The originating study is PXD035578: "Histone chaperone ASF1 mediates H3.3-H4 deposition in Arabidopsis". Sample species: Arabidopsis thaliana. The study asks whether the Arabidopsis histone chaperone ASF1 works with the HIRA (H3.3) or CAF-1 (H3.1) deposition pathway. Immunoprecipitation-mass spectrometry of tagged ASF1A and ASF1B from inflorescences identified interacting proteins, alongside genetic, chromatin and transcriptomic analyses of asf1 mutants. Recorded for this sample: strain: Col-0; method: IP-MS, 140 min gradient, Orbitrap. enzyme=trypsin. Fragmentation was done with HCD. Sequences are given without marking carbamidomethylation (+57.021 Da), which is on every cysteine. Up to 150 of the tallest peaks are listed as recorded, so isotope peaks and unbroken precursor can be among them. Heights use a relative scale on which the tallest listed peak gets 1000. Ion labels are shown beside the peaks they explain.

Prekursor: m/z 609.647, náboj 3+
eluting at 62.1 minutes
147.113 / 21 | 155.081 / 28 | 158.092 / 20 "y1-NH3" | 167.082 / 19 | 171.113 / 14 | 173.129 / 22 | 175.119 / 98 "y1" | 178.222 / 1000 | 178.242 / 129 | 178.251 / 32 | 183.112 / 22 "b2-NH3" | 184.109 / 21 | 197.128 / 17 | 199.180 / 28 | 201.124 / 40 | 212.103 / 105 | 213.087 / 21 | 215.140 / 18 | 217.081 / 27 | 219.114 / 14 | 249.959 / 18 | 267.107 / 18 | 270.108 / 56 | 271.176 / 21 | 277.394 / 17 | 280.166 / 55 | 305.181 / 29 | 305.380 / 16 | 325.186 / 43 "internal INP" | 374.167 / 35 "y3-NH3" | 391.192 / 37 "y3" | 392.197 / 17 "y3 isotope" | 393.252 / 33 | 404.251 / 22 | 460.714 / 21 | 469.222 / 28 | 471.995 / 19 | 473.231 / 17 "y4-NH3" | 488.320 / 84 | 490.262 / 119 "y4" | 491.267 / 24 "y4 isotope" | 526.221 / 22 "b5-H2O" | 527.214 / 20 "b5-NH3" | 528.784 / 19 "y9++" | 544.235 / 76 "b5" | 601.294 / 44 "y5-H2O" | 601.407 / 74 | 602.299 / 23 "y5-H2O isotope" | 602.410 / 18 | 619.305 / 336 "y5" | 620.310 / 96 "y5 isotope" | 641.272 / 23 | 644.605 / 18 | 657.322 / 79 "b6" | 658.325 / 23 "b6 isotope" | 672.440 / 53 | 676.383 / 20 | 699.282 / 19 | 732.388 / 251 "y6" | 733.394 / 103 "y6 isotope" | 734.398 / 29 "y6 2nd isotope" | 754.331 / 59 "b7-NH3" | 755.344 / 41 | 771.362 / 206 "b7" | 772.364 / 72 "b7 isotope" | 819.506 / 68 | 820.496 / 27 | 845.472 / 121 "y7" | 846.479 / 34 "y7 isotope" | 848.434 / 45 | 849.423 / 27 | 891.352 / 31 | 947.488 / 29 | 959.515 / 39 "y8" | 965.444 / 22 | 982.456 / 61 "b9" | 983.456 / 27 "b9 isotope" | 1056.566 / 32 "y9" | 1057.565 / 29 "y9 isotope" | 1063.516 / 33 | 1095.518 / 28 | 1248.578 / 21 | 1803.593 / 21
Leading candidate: KANDDINPNLIEVSER
Reliability: high
Modified residues: none | Formula: C76H127N23O29 | Explained intensity: 46% | Backbone bonds with an ion: 10 of 15 | Specificity: one end was not made by the enzyme